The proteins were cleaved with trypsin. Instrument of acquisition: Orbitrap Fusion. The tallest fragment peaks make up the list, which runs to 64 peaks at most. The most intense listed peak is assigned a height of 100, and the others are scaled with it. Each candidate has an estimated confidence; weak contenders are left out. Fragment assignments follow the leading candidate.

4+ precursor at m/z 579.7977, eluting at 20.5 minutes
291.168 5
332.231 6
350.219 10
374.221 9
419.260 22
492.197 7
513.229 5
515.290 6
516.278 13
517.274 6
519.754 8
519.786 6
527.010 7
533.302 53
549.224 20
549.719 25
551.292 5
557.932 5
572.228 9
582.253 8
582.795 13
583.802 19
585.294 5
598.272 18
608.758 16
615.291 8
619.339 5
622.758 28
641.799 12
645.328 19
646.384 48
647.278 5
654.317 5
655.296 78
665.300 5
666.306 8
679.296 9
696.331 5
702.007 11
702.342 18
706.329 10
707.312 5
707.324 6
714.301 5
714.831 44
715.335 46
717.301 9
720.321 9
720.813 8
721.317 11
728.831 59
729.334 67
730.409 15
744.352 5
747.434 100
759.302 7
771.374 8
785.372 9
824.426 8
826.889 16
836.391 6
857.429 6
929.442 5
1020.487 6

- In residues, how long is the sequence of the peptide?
  Peptide length = 20 residues.

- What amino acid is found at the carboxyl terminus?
  K, lysine.

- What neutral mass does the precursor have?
  From (m/z − 1.00728) × 4 we get 2315.162 Da.

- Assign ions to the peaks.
  332.231: y3 +GKK
419.260: y4 +S
533.302: y5 +N
646.384: y6 +L
747.434: y7 +T
374.221: y7^2+
702.007: y18^3+
350.219: b3 +VIH
551.292: b5 +NS
929.442: b8 +YNT
598.272: b10^2+ +HE
655.296: b11^2+ +N
728.831: b12^2+ +F
785.372: b13^2+ +I
515.290: y5-H2O
516.278: y5-NH3
730.409: y7-NH3
720.321: b12-NH3^2+
826.889: b14-H2O^2+
702.342: y18^3+ M+1
729.334: b12^2+ M+1

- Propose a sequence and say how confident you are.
  1. VIHNSYNTHENFITLNSGKK | 0.99

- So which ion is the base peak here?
  The signal at m/z 747.434 is annotated y7: the last 7 residues (TLNSGKK), charge 1+.

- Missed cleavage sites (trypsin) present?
  1 missed, following K19.